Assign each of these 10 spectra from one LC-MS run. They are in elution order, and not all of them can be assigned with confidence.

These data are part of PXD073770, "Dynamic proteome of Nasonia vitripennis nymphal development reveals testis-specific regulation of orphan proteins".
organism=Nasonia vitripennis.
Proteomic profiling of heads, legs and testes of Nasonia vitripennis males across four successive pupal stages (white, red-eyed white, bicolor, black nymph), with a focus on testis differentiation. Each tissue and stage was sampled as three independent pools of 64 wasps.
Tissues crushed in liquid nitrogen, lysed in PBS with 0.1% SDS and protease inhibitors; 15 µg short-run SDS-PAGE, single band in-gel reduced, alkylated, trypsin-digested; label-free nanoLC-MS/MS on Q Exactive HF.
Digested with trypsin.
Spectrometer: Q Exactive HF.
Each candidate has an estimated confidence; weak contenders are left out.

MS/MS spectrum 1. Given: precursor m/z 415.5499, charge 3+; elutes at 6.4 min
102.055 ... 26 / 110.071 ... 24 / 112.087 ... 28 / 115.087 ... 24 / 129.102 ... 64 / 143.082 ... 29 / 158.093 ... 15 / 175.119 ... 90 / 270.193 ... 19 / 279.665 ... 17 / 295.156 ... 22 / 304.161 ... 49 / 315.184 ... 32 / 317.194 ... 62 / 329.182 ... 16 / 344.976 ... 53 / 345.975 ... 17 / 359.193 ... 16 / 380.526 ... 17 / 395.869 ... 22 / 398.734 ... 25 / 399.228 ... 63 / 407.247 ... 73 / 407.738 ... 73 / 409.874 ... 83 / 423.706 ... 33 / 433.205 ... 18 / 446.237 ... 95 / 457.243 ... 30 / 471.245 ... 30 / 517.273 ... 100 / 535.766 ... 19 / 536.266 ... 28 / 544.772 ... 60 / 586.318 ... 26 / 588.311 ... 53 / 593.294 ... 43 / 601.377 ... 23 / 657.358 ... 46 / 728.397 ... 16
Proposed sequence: RLEQEREER
Estimated probability: 99%
Assignments: immonium E (102.055), immonium R-NH3 (112.087), y1-NH3+ (158.093), y1+ (175.119), b2+ (270.193), y4++ (295.156), y2+ (304.161), parent-NH3+++ (409.874), y6++ (423.706), y3+ (433.205), b7++ (471.245), b8++ (535.766), y8-NH3++ (536.266), y8++ (544.772)

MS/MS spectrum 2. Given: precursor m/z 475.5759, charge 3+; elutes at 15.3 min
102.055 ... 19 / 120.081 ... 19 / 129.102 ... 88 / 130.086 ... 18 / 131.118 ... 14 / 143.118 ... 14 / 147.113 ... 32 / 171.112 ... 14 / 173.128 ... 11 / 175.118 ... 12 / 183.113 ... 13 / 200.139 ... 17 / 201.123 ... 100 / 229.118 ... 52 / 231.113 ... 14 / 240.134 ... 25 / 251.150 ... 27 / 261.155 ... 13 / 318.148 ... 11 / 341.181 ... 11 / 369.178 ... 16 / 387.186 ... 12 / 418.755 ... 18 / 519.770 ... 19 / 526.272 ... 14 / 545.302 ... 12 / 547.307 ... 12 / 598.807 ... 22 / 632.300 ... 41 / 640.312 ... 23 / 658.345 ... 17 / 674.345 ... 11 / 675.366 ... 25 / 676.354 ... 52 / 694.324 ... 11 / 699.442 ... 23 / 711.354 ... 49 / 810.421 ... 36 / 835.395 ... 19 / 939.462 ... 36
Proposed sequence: VEGTVEVANHQGGK
Estimated probability: 99%
Assignments: immonium E (102.055), y1-H2O+ (129.102), y1-NH3+ (130.086), internal-VA-CO (143.118), y1+ (147.113), internal-VA (171.112), a2+ (201.123), b2+ (229.118), y3+ (261.155), b4-H2O+ (369.178), b4+ (387.186), y10++ (519.770), y5+ (526.272), y12++ (598.807), y6+ (640.312), y7-NH3+ (694.324), y7+ (711.354), y8+ (810.421), y9+ (939.462)

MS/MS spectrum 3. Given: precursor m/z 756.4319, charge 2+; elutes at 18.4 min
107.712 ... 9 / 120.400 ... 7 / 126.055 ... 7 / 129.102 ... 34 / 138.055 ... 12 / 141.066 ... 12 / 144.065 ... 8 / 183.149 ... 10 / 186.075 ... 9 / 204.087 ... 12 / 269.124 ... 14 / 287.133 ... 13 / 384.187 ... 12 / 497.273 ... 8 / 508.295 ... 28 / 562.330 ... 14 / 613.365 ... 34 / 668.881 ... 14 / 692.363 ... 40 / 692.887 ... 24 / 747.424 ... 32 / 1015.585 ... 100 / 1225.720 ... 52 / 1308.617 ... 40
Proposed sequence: GTQPIPLKDGTTRK
Estimated probability: 90%
Assignments: y1-H2O+ (129.102), b2-H2O+ (141.066), b3-H2O+ (269.124), b3+ (287.133), b4+ (384.187), b5+ (497.273), y9++ (508.295), y5+ (562.330), y11++ (613.365), y12-NH3++ (668.881), parent-H2O++ (747.424), y9+ (1015.585), y11+ (1225.720)

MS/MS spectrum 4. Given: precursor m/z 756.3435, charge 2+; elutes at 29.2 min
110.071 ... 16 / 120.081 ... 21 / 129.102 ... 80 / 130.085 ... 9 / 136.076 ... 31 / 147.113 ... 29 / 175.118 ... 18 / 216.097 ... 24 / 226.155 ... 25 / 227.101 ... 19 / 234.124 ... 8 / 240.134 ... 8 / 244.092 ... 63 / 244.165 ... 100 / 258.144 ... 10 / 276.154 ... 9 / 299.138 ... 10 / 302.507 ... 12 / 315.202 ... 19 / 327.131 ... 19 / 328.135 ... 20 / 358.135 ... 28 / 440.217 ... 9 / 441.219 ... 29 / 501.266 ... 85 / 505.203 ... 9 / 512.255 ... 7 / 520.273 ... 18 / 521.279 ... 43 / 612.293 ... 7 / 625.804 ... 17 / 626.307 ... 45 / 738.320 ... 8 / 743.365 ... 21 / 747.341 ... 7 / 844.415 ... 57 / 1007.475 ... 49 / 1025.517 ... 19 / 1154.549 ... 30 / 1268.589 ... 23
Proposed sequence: NENFYTNQPQEK
Estimated probability: 99%
Assignments: immonium F (120.081), y1-H2O+ (129.102), y1-NH3+ (130.085), immonium Y (136.076), y1+ (147.113), a2+ (216.097), b2+ (244.092), y2-H2O+ (258.144), y2+ (276.154), b3+ (358.135), y4+ (501.266), b4+ (505.203), y5-NH3+ (612.293), y6+ (743.365), parent-H2O++ (747.341), y7+ (844.415), y8+ (1007.475), y9+ (1154.549), y10+ (1268.589)

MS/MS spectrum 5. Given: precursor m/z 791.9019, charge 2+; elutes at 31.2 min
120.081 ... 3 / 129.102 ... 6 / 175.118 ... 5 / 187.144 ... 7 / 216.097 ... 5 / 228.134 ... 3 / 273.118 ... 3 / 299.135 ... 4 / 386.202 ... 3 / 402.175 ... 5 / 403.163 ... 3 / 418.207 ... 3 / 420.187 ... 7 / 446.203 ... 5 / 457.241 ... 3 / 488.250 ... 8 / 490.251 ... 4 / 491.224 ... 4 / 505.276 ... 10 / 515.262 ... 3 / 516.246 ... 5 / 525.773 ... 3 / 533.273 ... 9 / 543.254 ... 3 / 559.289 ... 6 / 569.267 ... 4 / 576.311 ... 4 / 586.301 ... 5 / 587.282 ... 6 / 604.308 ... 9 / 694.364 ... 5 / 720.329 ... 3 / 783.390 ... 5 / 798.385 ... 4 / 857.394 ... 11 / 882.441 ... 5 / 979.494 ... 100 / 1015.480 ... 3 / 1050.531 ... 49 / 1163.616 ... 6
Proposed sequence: FGTNIAPSTGGGGYKR
Estimated probability: 90%
Assignments: immonium F (120.081), y1+ (175.118), internal-TN (216.097), internal-NI (228.134), internal-GTN (273.118), internal-GTNI (386.202), b4-H2O+ (402.175), b4-NH3+ (403.163), b4+ (420.187), y10++ (490.251), a5+ (505.276), b5-H2O+ (515.262), b5-NH3+ (516.246), y11++ (525.773), b5+ (533.273), a6+ (576.311), b6-H2O+ (586.301), b6-NH3+ (587.282), b6+ (604.308), y7+ (694.364), parent-NH3++ (783.390), y9+ (882.441), y10+ (979.494), y11+ (1050.531), y12+ (1163.616)

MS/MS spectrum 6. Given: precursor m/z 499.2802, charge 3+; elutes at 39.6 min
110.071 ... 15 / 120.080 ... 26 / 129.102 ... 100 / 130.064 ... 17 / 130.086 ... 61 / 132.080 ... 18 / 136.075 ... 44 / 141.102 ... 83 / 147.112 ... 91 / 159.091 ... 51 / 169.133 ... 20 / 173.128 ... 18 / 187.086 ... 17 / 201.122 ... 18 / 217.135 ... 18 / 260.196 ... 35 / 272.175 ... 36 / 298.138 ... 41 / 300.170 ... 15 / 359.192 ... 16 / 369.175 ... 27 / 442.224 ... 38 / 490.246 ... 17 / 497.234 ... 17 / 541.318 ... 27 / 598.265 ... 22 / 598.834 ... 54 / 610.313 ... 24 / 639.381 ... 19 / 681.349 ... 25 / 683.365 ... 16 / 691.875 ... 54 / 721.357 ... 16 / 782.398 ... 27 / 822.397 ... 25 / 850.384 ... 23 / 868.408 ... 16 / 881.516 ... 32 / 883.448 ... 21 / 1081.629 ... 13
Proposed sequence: IWDTVNKEHILK
Estimated probability: 99%
Assignments: immonium H (110.071), y1-H2O+ (129.102), y1-NH3+ (130.086), y1+ (147.112), immonium W (159.091), internal-TV-CO (173.128), internal-TV (201.122), y2+ (260.196), a2+ (272.175), b2+ (300.170), y9++ (541.318), y10++ (598.834), b10-NH3++ (610.313), y5+ (639.381), y11-NH3++ (683.365), y11++ (691.875), y7+ (881.516), y9+ (1081.629)

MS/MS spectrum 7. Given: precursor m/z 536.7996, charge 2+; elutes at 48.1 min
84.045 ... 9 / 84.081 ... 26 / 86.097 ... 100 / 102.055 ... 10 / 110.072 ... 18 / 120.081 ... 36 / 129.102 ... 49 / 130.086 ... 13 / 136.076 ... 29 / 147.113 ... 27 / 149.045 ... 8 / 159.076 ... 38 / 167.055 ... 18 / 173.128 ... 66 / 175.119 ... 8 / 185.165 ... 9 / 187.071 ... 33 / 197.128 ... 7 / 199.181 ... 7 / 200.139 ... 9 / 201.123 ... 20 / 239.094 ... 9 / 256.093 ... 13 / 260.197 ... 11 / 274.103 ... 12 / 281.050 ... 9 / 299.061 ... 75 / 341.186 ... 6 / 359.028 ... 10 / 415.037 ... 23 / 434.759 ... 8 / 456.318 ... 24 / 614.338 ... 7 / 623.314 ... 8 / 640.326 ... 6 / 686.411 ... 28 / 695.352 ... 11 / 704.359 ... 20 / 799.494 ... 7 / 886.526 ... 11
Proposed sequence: DASLTEPVIK
Estimated probability: 99%
Assignments: immonium E-H2O (84.045), immonium K-NH3 (84.081), immonium L/I (86.097), immonium E (102.055), y1-H2O+ (129.102), y1-NH3+ (130.086), y1+ (147.113), a2+ (159.076), b2+ (187.071), b3-H2O+ (256.093), y2+ (260.197), b3+ (274.103), y8-H2O++ (434.759), y4+ (456.318), y6+ (686.411), y7+ (799.494), y8+ (886.526)

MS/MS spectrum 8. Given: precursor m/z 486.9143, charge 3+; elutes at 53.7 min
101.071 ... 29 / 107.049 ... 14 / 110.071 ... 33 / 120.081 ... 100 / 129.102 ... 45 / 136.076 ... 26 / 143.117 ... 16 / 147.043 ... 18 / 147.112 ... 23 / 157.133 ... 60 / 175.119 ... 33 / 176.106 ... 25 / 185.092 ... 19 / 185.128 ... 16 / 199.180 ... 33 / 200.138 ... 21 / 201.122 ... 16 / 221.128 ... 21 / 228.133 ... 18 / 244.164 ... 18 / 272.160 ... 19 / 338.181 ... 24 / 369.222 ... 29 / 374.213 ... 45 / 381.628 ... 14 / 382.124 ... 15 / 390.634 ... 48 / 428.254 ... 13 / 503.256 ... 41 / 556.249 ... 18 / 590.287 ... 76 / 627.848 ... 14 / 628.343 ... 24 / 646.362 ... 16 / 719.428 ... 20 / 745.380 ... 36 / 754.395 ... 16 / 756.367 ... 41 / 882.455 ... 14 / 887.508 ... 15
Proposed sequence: SIHFGVDLSEAQR
Estimated probability: 99%
Assignments: immonium Q (101.071), immonium H (110.071), immonium F (120.081), y1+ (175.119), b2+ (201.122), b3+ (338.181), y3+ (374.213), y4+ (503.256), y5+ (590.287), b7+ (756.367)

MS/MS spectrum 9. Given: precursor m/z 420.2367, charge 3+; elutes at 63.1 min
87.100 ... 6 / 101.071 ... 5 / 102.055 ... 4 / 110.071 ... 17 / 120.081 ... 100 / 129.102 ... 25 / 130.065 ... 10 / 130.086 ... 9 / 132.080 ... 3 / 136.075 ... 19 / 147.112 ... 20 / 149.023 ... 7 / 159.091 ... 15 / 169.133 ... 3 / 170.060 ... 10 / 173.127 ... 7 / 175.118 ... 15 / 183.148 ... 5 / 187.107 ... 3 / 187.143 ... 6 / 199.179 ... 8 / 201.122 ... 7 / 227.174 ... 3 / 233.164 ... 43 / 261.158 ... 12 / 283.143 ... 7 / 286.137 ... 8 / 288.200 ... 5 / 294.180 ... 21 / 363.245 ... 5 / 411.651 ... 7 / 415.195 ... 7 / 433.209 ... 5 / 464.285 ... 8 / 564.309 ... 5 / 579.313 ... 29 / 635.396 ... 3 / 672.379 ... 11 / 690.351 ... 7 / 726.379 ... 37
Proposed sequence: WSSLIFLHGAK
Estimated probability: 60%
Assignments: immonium H (110.071), immonium F (120.081), y1-H2O+ (129.102), y1-NH3+ (130.086), y1+ (147.112), immonium W (159.091), y2-NH3+ (201.122), y6+ (672.379)

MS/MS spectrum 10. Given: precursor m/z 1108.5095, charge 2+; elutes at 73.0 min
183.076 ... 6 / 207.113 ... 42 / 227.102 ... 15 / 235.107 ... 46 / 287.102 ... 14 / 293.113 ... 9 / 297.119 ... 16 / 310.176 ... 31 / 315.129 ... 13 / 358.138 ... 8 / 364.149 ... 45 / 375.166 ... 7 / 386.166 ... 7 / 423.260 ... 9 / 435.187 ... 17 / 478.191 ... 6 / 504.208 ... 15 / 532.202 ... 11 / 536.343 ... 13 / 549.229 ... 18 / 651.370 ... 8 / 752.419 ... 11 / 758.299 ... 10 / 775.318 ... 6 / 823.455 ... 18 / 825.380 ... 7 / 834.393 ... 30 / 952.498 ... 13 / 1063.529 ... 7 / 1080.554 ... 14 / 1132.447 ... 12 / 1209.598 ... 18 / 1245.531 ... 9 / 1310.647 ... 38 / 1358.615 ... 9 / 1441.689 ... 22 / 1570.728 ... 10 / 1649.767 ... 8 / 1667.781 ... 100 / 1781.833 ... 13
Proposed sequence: AYEANPEMTEQEATDLIYK
Estimated probability: 99%
Assignments: a2+ (207.113), internal-PE (227.102), b2+ (235.107), internal-YE (293.113), internal-EAN-H2O (297.119), y2+ (310.176), internal-EAN (315.129), b3+ (364.149), y3+ (423.260), b4+ (435.187), internal-YEAN (478.191), b5-NH3+ (532.202), y4+ (536.343), b5+ (549.229), y5+ (651.370), y6+ (752.419), b7-NH3+ (758.299), b7+ (775.318), y7+ (823.455), y14-H2O++ (825.380), y14++ (834.393), y8+ (952.498), y9-NH3+ (1063.529), y9+ (1080.554), y10+ (1209.598), y11+ (1310.647), y12+ (1441.689), y13+ (1570.728), y14-H2O+ (1649.767), y14+ (1667.781), y15+ (1781.833)